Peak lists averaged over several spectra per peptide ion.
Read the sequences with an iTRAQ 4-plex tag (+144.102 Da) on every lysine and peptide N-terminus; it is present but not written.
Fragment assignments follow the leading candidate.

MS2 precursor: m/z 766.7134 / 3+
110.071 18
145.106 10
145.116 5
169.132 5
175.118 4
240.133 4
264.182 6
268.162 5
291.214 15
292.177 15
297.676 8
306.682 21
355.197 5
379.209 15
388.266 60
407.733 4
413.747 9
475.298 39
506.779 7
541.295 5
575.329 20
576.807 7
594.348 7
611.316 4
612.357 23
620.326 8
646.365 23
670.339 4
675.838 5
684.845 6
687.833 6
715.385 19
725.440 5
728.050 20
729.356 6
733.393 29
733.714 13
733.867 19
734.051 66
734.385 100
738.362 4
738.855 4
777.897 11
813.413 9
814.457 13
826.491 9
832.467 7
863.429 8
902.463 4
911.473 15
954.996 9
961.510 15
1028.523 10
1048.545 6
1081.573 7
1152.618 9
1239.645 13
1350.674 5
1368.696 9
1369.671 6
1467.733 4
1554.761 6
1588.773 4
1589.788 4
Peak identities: 291.214 y1 +K, 388.266 y2 +P, 475.298 y3 +S, 612.357 y4 +H, 306.682 y4^2+, 725.440 y5 +L, 826.491 y6 +T, 413.747 y6^2+, 506.779 y8^2+ +GE, 292.177 b1 +F, 379.209 b2 +S, 575.329 b4 +PV, 646.365 b5 +A, 733.393 b6 +S, 832.467 b7 +V, 961.510 b8 +E, 1048.545 b9 +S, 594.348 y4-H2O, 297.676 y4-H2O^2+, 1081.573 y9-H3PO4, 541.295 y9-H3PO4^2+, 1152.618 y10-H3PO4, 576.807 y10-H3PO4^2+, 1239.645 y11-H3PO4, 620.326 y11-H3PO4^2+, 684.845 y12-H3PO4^2+, 734.385 y13-H3PO4^2+, 777.897 y14-H3PO4^2+, 813.413 y15-H3PO4^2+, 911.473 y17-H3PO4^2+, 954.996 y18-H3PO4^2+, 715.385 b6-H2O, 814.457 b7-H2O, 863.429 b16-H3PO4^2+, 264.182 a1, 734.051 p-H3PO4^3+, 268.162 internal PVA, 355.197 internal SPVA, 110.071 imm. H, 145.106 intact tag
Potential peptides:
1) FSPVASVESAS(ph)GETLHSPK | firm, 99%
Molecular formula: C92[13C]6H157N24[15N]2O35P
Calculated mass: 2297.1184 Da
Bond coverage: 15 of 18
Protein: Alpha-2-HS-glycoprotein (Ahsg, P29699)
Protein's organism: Mus musculus

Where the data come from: Organism(s): Mus musculus. How were the ions fragmented? By HCD.